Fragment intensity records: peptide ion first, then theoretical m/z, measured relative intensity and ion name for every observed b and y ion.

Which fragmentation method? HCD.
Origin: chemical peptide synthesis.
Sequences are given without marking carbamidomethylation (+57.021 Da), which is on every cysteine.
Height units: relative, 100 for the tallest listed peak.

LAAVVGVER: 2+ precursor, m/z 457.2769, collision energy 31
  m/z:175.119 ab:100 assignment:y1
  m/z:559.320 ab:66 assignment:y5
  m/z:729.425 ab:58 assignment:y7
  m/z:185.128 ab:52 assignment:b2
  m/z:256.166 ab:44 assignment:b3
  m/z:460.251 ab:41 assignment:y4
  m/z:658.388 ab:20 assignment:y6
  m/z:280.164 ab:18 assignment:y5^2
  m/z:403.230 ab:17 assignment:y3
  m/z:800.462 ab:15 assignment:y8
  m/z:304.162 ab:12 assignment:y2
  m/z:355.234 ab:10 assignment:b4
  m/z:400.735 ab:5 assignment:y8^2
  m/z:454.302 ab:1 assignment:b5
  m/z:610.392 ab:1 assignment:b7

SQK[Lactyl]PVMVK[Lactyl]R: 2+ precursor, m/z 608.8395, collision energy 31
  m/z:801.465 ab:100 assignment:y6
  m/z:416.214 ab:28 assignment:b3
  m/z:216.098 ab:18 assignment:b2
  m/z:501.294 ab:16 assignment:y7^2
  m/z:1001.581 ab:15 assignment:y7
  m/z:175.119 ab:14 assignment:y1
  m/z:605.344 ab:9 assignment:y4
  m/z:401.236 ab:5 assignment:y6^2
  m/z:704.412 ab:4 assignment:y5
  m/z:474.303 ab:3 assignment:y3
  m/z:375.235 ab:3 assignment:y2
  m/z:513.267 ab:1 assignment:b4
  m/z:352.710 ab:1 assignment:y5^2
  m/z:565.324 ab:1 assignment:y8^2
  m/z:612.335 ab:1 assignment:b5
  m/z:303.176 ab:1 assignment:y4^2

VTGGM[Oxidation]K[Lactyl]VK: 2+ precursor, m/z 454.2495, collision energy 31
  m/z:707.376 ab:100 assignment:y6
  m/z:808.423 ab:53 assignment:y7
  m/z:201.123 ab:40 assignment:b2
  m/z:404.715 ab:31 assignment:y7^2
  m/z:650.354 ab:12 assignment:y5
  m/z:147.113 ab:11 assignment:y1
  m/z:354.191 ab:6 assignment:y6^2
  m/z:593.333 ab:5 assignment:y4
  m/z:662.318 ab:5 assignment:b6
  m/z:446.297 ab:4 assignment:y3
  m/z:462.202 ab:4 assignment:b5
  m/z:246.181 ab:3 assignment:y2
  m/z:325.681 ab:2 assignment:y5^2
  m/z:297.170 ab:1 assignment:y4^2
  m/z:315.166 ab:1 assignment:b4
  m/z:761.386 ab:1 assignment:b7
  m/z:381.197 ab:1 assignment:b7^2
  m/z:258.145 ab:1 assignment:b3
  m/z:331.663 ab:1 assignment:b6^2

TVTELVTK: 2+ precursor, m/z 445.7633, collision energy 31
  m/z:690.403 ab:100 assignment:y6
  m/z:201.123 ab:43 assignment:b2
  m/z:248.160 ab:21 assignment:y2
  m/z:347.229 ab:18 assignment:y3
  m/z:147.113 ab:17 assignment:y1
  m/z:460.313 ab:15 assignment:y4
  m/z:589.356 ab:6 assignment:y5
  m/z:789.472 ab:4 assignment:y7
  m/z:544.298 ab:2 assignment:b5
  m/z:302.171 ab:2 assignment:b3
  m/z:395.239 ab:1 assignment:y7^2
  m/z:295.181 ab:1 assignment:y5^2

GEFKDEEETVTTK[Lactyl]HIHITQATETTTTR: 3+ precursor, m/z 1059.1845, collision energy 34
  m/z:1109.543 ab:100 assignment:y10
  m/z:1359.686 ab:89 assignment:y12
  m/z:1357.659 ab:63 assignment:y23^2
  m/z:276.167 ab:40 assignment:y2
  m/z:1222.627 ab:39 assignment:y11
  m/z:1472.770 ab:29 assignment:y13
  m/z:1171.103 ab:27 assignment:y20^2
  m/z:1006.524 ab:26 assignment:y17^2
  m/z:175.119 ab:24 assignment:y1
  m/z:680.347 ab:22 assignment:y12^2
  m/z:1008.496 ab:22 assignment:y9
  m/z:1106.582 ab:21 assignment:y19^2
  m/z:880.437 ab:20 assignment:y8
  m/z:956.000 ab:20 assignment:y16^2
  m/z:809.400 ab:19 assignment:y7
  m/z:1235.625 ab:19 assignment:y21^2
  m/z:577.262 ab:18 assignment:b5
  m/z:1609.829 ab:17 assignment:y14
  m/z:1300.146 ab:16 assignment:y22^2
  m/z:905.476 ab:16 assignment:y15^2
  m/z:1056.058 ab:13 assignment:y18^2
  m/z:579.310 ab:13 assignment:y5
  m/z:805.418 ab:11 assignment:y14^2
  m/z:1495.241 ab:11 assignment:y25^2
  m/z:977.463 ab:10 assignment:b16^2
  m/z:1164.505 ab:10 assignment:b10
  m/z:706.304 ab:9 assignment:b6
  m/z:187.071 ab:9 assignment:b2
  m/z:1349.646 ab:8 assignment:b23^2

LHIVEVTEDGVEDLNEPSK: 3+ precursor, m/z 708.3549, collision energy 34
  m/z:331.198 ab:100 assignment:y3
  m/z:931.437 ab:92 assignment:y8
  m/z:802.394 ab:60 assignment:y7
  m/z:1093.552 ab:50 assignment:b10
  m/z:251.150 ab:44 assignment:b2
  m/z:691.414 ab:41 assignment:b6
  m/z:364.234 ab:41 assignment:b3
  m/z:147.113 ab:40 assignment:y1
  m/z:592.345 ab:37 assignment:b5
  m/z:574.283 ab:23 assignment:y5
  m/z:687.367 ab:23 assignment:y6
  m/z:234.145 ab:20 assignment:y2
  m/z:463.303 ab:16 assignment:b4
  m/z:1202.554 ab:14 assignment:y11
  m/z:792.461 ab:12 assignment:b7
  m/z:547.280 ab:9 assignment:b10^2

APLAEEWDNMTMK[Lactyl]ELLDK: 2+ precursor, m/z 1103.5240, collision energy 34
  m/z:147.113 ab:100 assignment:y1
  m/z:488.308 ab:96 assignment:y4
  m/z:948.507 ab:55 assignment:y7
  m/z:375.224 ab:50 assignment:y3
  m/z:617.350 ab:48 assignment:y5
  m/z:817.467 ab:34 assignment:y6
  m/z:262.140 ab:29 assignment:y2

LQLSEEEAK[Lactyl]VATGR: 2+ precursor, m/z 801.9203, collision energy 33
  m/z:1361.691 ab:100 assignment:y12
  m/z:242.150 ab:98 assignment:b2
  m/z:1248.607 ab:97 assignment:y11
  m/z:1032.532 ab:45 assignment:y9
  m/z:175.119 ab:37 assignment:y1
  m/z:1161.575 ab:34 assignment:y10
  m/z:903.489 ab:33 assignment:y8
  m/z:774.447 ab:30 assignment:y7
  m/z:745.378 ab:29 assignment:y13^2
  m/z:404.225 ab:29 assignment:y4
  m/z:503.294 ab:23 assignment:y5
  m/z:333.188 ab:17 assignment:y3
  m/z:703.410 ab:15 assignment:y6
  m/z:355.234 ab:12 assignment:b3
  m/z:232.140 ab:11 assignment:y2
  m/z:442.266 ab:5 assignment:b4
  m/z:829.394 ab:4 assignment:b7

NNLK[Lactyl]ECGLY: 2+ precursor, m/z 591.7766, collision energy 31
  m/z:182.081 ab:100 assignment:y1
  m/z:229.093 ab:36 assignment:b2
  m/z:542.293 ab:35 assignment:b4
  m/z:342.177 ab:33 assignment:b3
  m/z:671.336 ab:31 assignment:b5
  m/z:295.165 ab:21 assignment:y2
  m/z:477.734 ab:8 assignment:y7^2
  m/z:512.217 ab:7 assignment:y4
  m/z:336.172 ab:7 assignment:b5^2
  m/z:954.460 ab:6 assignment:y7
  m/z:641.260 ab:2 assignment:y5
  m/z:352.187 ab:1 assignment:y3
  m/z:888.388 ab:1 assignment:b7
  m/z:1068.503 ab:1 assignment:y8

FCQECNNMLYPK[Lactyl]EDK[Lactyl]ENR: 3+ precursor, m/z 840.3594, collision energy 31
  m/z:1159.559 ab:100 assignment:y8
  m/z:580.283 ab:74 assignment:y8^2
  m/z:175.119 ab:29 assignment:y1
  m/z:862.390 ab:17 assignment:y6
  m/z:1322.622 ab:13 assignment:y9
  m/z:733.348 ab:11 assignment:y5
  m/z:661.815 ab:11 assignment:y9^2
  m/z:618.321 ab:10 assignment:y4
  m/z:289.162 ab:7 assignment:y2
  m/z:953.324 ab:5 assignment:b7
  m/z:1062.506 ab:5 assignment:y7
  m/z:1435.706 ab:4 assignment:y10
  m/z:531.757 ab:3 assignment:y7^2
  m/z:418.204 ab:1 assignment:y3
  m/z:839.281 ab:1 assignment:b6
  m/z:897.920 ab:1 assignment:y13^2
  m/z:431.699 ab:1 assignment:y6^2
  m/z:725.238 ab:1 assignment:b5
  m/z:565.208 ab:1 assignment:b4
  m/z:1084.365 ab:1 assignment:b8